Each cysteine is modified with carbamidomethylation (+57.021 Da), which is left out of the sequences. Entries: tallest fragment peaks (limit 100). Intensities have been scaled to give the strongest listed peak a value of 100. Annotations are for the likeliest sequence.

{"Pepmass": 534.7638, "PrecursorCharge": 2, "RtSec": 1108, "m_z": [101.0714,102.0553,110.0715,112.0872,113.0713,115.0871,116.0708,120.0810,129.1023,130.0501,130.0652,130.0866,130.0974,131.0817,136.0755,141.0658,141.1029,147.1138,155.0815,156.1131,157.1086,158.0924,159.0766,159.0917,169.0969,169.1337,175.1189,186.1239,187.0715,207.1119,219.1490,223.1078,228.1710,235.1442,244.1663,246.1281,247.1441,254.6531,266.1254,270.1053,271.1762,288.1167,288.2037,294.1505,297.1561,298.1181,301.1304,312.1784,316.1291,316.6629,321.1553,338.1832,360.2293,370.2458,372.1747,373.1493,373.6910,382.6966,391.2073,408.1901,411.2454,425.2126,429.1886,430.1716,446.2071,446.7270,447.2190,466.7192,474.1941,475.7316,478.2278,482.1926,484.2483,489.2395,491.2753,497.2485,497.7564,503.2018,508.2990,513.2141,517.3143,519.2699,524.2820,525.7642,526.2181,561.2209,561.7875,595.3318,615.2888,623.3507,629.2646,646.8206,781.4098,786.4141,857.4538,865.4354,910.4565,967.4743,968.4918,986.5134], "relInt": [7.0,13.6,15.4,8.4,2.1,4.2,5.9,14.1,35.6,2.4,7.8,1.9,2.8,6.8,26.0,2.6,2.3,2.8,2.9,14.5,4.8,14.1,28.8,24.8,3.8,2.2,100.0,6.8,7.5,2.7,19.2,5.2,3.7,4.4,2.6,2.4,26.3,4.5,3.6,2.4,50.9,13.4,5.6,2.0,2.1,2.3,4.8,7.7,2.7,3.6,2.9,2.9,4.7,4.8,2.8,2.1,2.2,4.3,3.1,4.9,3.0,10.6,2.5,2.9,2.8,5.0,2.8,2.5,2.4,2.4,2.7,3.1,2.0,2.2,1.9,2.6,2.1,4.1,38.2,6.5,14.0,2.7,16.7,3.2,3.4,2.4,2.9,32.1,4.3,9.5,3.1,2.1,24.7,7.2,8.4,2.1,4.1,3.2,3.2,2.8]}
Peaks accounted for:
102.0553  immonium E
110.0715  immonium H
112.0872  immonium R-NH3
131.0817  a2
141.0658  b2-H2O
157.1086  y1-H2O
158.0924  y1-NH3
159.0766  b2
159.0917  immonium W
175.1189  y1
187.0715  int(GE)
254.6531  y4^2
270.1053  b3-H2O
288.1167  b3
298.1181  int(EW-H2O)
312.1784  y2
316.1291  int(EW)
373.1493  int(GEW)
382.6966  y6-NH3^2
391.2073  y6^2
411.2454  y3
446.7270  y7-H2O^2
447.2190  y7-NH3^2
474.1941  b4
475.7316  y8-NH3^2
491.2753  y4-NH3
508.2990  y4
525.7642  prec-H2O^2
595.3318  y5
781.4098  y6
910.4565  y7
967.4743  y8
Shortlist:
1. TGEWSPVHR - 99%
PTMs: none | Molecular formula: C47H69N15O14 | Precursor mass error: -1.7 ppm | Share of listed intensity explained: 47% | Cleavages seen: 8 of 8 | Protein's organism: Salmo salar | Residues whose order the peaks leave open: none
Apparently also in the isolation window: GKEYHQAYVVSYR [z=3] - b2 186.1239, y2 338.1832, y3 425.2126, b4 478.2278, y4 524.2820, b5 615.2888, y5 623.3507, y6 786.4141, y7 857.4538

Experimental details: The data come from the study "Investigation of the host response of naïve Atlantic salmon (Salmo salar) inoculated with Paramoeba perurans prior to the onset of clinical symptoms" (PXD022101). Sample organism: Salmo salar. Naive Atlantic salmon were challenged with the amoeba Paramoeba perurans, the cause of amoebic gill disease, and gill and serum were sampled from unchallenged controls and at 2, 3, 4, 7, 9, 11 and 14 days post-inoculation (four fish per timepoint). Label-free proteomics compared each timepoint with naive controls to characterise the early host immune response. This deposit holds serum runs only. Conditions of this sample: material: blood serum. Digestion enzyme: trypsin. Precursors were fragmented using HCD; instrument: Q Exactive.